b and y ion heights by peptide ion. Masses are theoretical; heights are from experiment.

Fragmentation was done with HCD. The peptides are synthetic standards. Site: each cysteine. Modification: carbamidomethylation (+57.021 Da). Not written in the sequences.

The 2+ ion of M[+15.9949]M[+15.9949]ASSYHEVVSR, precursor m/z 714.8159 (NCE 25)
175.119 = 90 <y1>, 262.151 = 430 <y2>,
295.078 = 610 <b2>, 361.219 = 350 <y3>,
366.115 = 270 <b3>, 453.147 = 170 <b4>,
460.288 = 310 <y4>, 532.262 = 90 <y9 2+>,
540.179 = 40 <b5>, 567.781 = 240 <y10 2+>,
589.330 = 320 <y5>, 641.298 = 190 <y11 2+>,
703.243 = 30 <b6>, 726.389 = 610 <y6>,
840.302 = 150 <b7>, 889.453 = 290 <y7>,
969.344 = 220 <b8>, 976.485 = 500 <y8>,
1063.517 = 940 <y9>, 1068.412 = 240 <b9>,
1134.554 = 1000 <y10>, 1167.481 = 180 <b10>,
1254.513 = 30 <b11>, 1281.589 = 30 <y11>

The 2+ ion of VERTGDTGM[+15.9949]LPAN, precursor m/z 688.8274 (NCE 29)
133.061 = 80 <y1>, 204.098 = 70 <y2>,
301.151 = 1000 <y3>, 385.219 = 30 <b3>,
414.235 = 80 <y4>, 482.214 = 170 <b9 2+>,
538.756 = 80 <b10 2+>, 587.282 = 40 <b11 2+>,
658.315 = 120 <b6>, 816.385 = 40 <b8>,
963.420 = 230 <b9>, 1076.504 = 650 <b10>

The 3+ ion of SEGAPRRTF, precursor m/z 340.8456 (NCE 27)
217.082 = 50 <b2>, 338.698 = 40 <y5 2+>,
374.217 = 20 <y6 2+>, 402.727 = 1000 <y7 2+>,
467.249 = 350 <y8 2+>

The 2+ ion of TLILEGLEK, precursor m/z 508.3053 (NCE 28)
147.113 = 10 <y1>, 215.139 = 510 <b2>,
276.155 = 30 <y2>, 328.223 = 100 <b3>,
401.239 = 70 <y7 2+>, 446.261 = 80 <y4>,
457.781 = 10 <y8 2+>, 575.304 = 160 <y5>,
688.388 = 490 <y6>, 801.472 = 1000 <y7>,
914.556 = 30 <y8>

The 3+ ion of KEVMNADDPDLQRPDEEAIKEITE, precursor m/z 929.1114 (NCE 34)
148.060 = 259 <y1>, 249.108 = 1000 <y2>,
258.145 = 556 <b2>, 357.213 = 630 <b3>,
362.192 = 74 <y3>, 488.254 = 370 <b4>,
491.235 = 37 <y4>, 602.297 = 111 <b5>,
619.330 = 370 <y5>, 673.334 = 111 <b6>,
732.414 = 37 <y6>, 756.859 = 74 <b13 2+>,
788.361 = 222 <b7>, 835.933 = 37 <y14 2+>,
862.899 = 111 <b15 2+>, 903.388 = 703 <b8>,
927.420 = 74 <b16 2+>, 941.973 = 185 <y16 2+>,
991.942 = 185 <b17 2+>, 999.487 = 74 <y17 2+>,
1027.460 = 481 <b18 2+>, 1084.002 = 407 <b19 2+>,
1092.519 = 148 <y19 2+>, 1115.467 = 74 <b10>,
1148.050 = 37 <b20 2+>, 1149.540 = 74 <y20 2+>,
1212.571 = 74 <b21 2+>, 1264.595 = 222 <y22 2+>

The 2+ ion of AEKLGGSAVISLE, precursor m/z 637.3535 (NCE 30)
148.060 = 820 <y1>, 201.087 = 110 <b2>,
261.145 = 910 <y2>, 329.182 = 60 <b3>,
348.177 = 360 <y3>, 357.693 = 110 <b8 2+>,
407.227 = 260 <b9 2+>, 442.266 = 190 <b4>,
461.261 = 160 <y4>, 463.769 = 80 <b10 2+>,
499.287 = 90 <b5>, 507.285 = 160 <b11 2+>,
556.309 = 80 <b6>, 560.329 = 50 <y5>,
643.341 = 110 <b7>, 714.378 = 490 <b8>,
813.446 = 1000 <b9>, 926.531 = 400 <b10>,
1013.563 = 380 <b11>, 1073.620 = 50 <y11>,
1126.647 = 40 <b12>

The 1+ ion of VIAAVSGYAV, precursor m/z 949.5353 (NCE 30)
189.123 = 60 <y2>, 213.160 = 200 <b2>,
284.197 = 570 <b3>, 352.187 = 40 <y3>,
355.234 = 1000 <b4>, 454.302 = 240 <b5>,
496.240 = 50 <y5>, 541.334 = 60 <b6>,
595.309 = 30 <y6>, 598.356 = 120 <b7>,
761.419 = 80 <b8>, 832.456 = 40 <b9>

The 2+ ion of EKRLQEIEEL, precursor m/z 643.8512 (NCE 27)
132.102 = 160 <y1>, 261.145 = 110 <y2>,
390.187 = 100 <y3>, 392.719 = 30 <b6 2+>,
414.246 = 50 <b3>, 449.261 = 100 <b7 2+>,
513.783 = 480 <b8 2+>, 527.330 = 30 <b4>,
578.304 = 1000 <b9 2+>, 579.330 = 90 <y9 2+>,
655.389 = 110 <b5>, 784.431 = 180 <b6>,
897.515 = 400 <b7>, 1026.558 = 590 <b8>,
1029.557 = 40 <y8>, 1155.600 = 100 <b9>

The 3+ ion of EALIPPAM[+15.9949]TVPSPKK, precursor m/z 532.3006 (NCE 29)
147.113 = 30 <y1>, 201.087 = 90 <b2>,
314.171 = 100 <b3>, 372.261 = 50 <y3>,
427.255 = 20 <b4>, 536.297 = 60 <y10 2+>,
556.345 = 130 <y5>, 584.823 = 1000 <y11 2+>,
641.365 = 40 <y12 2+>, 756.461 = 20 <y7>,
903.497 = 10 <y8>, 1071.587 = 30 <y10>

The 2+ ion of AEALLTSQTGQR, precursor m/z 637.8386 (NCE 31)
175.119 = 90 <y1>, 201.087 = 430 <b2>,
272.124 = 680 <b3>, 303.178 = 20 <y2>,
360.199 = 80 <y3>, 385.208 = 270 <b4>,
445.738 = 20 <y8 2+>, 461.247 = 110 <y4>,
498.292 = 40 <b5>, 589.305 = 110 <y5>,
599.340 = 30 <b6>, 676.337 = 420 <y6>,
777.385 = 1000 <y7>, 890.469 = 690 <y8>,
1003.553 = 160 <y9>, 1074.590 = 140 <y10>

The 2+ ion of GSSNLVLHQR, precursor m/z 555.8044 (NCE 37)
145.061 = 110 <b2>, 175.119 = 220 <y1>,
232.093 = 10 <b3>, 303.178 = 200 <y2>,
326.698 = 30 <y5 2+>, 346.136 = 60 <b4>,
383.240 = 30 <y6 2+>, 440.236 = 490 <y3>,
459.220 = 80 <b5>, 483.778 = 20 <y8 2+>,
527.294 = 30 <y9 2+>, 553.320 = 1000 <y4>,
558.288 = 20 <b6>, 652.389 = 920 <y5>,
765.473 = 320 <y6>, 879.516 = 150 <y7>,
966.548 = 70 <y8>

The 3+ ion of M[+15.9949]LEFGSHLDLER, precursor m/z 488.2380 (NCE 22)
261.127 = 222 <b2>, 390.169 = 111 <b3>,
391.711 = 37 <y6 2+>, 409.679 = 74 <b7 2+>,
417.246 = 37 <y3>, 435.227 = 74 <y7 2+>,
463.738 = 296 <y8 2+>, 532.273 = 111 <y4>,
537.272 = 667 <y9 2+>, 601.794 = 1000 <y10 2+>,
645.357 = 74 <y5>, 658.336 = 259 <y11 2+>